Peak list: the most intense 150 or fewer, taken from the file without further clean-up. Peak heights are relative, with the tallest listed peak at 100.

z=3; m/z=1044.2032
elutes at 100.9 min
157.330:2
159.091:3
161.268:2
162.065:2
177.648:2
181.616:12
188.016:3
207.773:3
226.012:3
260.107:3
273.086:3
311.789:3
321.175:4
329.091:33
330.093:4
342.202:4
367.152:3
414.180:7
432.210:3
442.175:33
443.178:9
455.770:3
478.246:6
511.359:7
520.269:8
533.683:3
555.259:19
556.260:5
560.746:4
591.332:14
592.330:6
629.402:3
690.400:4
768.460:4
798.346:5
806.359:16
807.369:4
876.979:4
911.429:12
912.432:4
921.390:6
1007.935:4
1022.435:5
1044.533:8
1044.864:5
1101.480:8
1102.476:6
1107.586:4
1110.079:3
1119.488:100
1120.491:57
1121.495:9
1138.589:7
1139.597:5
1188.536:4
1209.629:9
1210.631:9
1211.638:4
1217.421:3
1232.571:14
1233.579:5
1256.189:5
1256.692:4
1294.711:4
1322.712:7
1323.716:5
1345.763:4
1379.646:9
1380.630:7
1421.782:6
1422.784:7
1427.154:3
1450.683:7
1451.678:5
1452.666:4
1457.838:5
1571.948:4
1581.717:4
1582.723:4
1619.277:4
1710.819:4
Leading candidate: C[Carbamidomethyl]GQ[Ammonia-loss]LLDQLKVALVKMAFLPTDGNDAQSSK (prob. 75%)
Measured neutral mass: 3129.588 Da
Ions assigned:
- 321.175: y3
- 329.091: b3
- 330.093: b3 13C
- 342.202: LLD internal
- 414.180: a4
- 432.210: y4-NH3
- 442.175: b4
- 443.178: b4 13C
- 478.246: KMAF internal
- 520.269: y5
- 555.259: b5
- 556.260: b5 13C
- 798.346: b7
- 806.359: y8
- 807.369: y8 13C
- 911.429: b8
- 912.432: b8 13C
- 921.390: y9
- 1022.435: y10
- 1101.480: y11-H2O
- 1102.476: y11-H2O 13C
- 1119.488: y11
- 1120.491: y11 13C
- 1121.495: y11 13C2
- 1138.589: b10
- 1139.597: b10 13C
- 1209.629: b11
- 1210.631: b11 13C
- 1211.638: b11 13C2
- 1232.571: y12
- 1233.579: y12 13C
- 1294.711: a12
- 1322.712: b12
- 1323.716: b12 13C
- 1379.646: y13
- 1421.782: b13
- 1422.784: b13 13C
- 1450.683: y14
- 1451.678: y14 13C
- 1581.717: y15
- 1582.723: y15 13C

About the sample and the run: Derived from Drosophila melanogaster. Proteins were cut into peptides with trypsin. Instrument: Orbitrap Eclipse, HCD.